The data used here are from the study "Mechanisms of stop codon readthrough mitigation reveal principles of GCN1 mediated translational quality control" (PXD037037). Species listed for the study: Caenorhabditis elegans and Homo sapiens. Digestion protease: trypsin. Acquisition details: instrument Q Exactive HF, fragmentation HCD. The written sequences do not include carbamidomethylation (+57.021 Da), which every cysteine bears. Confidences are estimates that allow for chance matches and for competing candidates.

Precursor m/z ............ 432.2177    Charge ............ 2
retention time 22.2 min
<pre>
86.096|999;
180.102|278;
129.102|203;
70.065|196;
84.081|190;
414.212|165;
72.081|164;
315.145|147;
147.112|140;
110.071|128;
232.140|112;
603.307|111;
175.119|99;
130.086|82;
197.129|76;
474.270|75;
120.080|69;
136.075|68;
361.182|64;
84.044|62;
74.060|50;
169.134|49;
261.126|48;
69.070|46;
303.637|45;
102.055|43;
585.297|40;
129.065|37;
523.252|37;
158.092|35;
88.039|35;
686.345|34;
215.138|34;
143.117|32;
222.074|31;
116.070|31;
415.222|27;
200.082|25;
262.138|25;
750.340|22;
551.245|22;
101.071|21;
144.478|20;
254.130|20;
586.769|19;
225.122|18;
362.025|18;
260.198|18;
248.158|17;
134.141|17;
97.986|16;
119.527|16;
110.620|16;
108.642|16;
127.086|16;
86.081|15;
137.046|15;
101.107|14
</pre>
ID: IM[+15.9949]ELEGR (confidence 0.99)
Theoretical neutral mass: 862.4219 Da
Precursor mass error: -1.2 ppm
Cleavages seen: 6 of 6
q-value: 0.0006
Protein match: Golgi membrane protein 1 (GOLM1, Q8NBJ4)
Order not shown by the fragments: none
Annotated peaks: 84.044: E-H2O immonium, 86.096: L/I immonium, 102.055: E immonium, 158.092: y_1-NH3, 175.119: y_1, 197.129: b_2-CH4SO, 232.140: y_2, 261.126: b_2, 361.182: y_3, 474.270: y_4, 585.297: y_5-H2O, 603.307: y_5, 686.345: y_6-CH4SO, 750.340: y_6